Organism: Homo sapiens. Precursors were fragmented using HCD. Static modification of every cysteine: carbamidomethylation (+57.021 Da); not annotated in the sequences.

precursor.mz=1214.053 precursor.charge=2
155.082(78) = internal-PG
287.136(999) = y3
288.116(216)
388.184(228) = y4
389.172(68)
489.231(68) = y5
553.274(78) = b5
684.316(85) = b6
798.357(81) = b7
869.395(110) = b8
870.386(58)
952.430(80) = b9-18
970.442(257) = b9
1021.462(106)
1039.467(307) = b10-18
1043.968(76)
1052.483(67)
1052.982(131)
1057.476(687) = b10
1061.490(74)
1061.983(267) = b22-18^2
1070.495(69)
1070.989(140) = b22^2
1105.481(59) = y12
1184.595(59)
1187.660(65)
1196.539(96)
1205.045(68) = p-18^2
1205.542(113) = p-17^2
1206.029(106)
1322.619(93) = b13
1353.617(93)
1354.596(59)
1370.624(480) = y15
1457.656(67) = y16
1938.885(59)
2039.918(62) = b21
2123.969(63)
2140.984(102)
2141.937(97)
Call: THTNVMNATSPPAGSN(+0.98)GNSVTTPGN, medium, 75% / THTNVMNATSPPAGSNGN(+0.98)SVTTPGN, very low, 15%